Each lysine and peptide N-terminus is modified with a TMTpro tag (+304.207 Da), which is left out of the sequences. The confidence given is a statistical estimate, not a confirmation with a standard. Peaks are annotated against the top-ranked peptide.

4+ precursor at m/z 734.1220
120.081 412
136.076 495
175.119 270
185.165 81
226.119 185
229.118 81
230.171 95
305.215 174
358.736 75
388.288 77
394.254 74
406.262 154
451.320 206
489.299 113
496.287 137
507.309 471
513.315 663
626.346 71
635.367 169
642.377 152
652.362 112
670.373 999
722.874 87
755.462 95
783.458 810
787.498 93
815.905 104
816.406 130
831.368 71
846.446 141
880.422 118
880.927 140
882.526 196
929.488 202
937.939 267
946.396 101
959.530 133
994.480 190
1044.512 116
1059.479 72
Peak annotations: 175.119 (y1 +R), 513.315 (y4 +PQI), 846.446 (y7 +GFE), 406.262 (b1 +T), 507.309 (b2 +T), 670.373 (b3 +Y), 783.458 (b4 +L), 882.526 (b5 +V), 1044.512 (b15++), 496.287 (y4-NH3), 929.488 (y8-CH4SO), 489.299 (b2-H2O), 652.362 (b3-H2O), 642.377 (a3), 755.462 (a4), 226.119 (int(PQ)), 229.118 (int(LD)), 120.081 (immonium F), 136.076 (immonium Y), 305.215 (whole tag)
Top candidate: TTYLVLDEADRMLDM[+15.9949]GFEPQIR [60%]; alternatively TTYLVLDEADRM[+15.9949]LDMGFEPQIR [25%]
The peaks do not settle the modification site.
Protein match: Probable ATP-dependent RNA helicase DDX5 (DDX5, P17844)
Location: 242-263
Organism: Homo sapiens

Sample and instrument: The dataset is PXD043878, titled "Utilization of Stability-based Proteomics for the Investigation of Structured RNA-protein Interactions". The sample analysed here came from Homo sapiens. Proteins were digested with trypsin. Which instrument and fragmentation? Orbitrap Exploris 480 and HCD.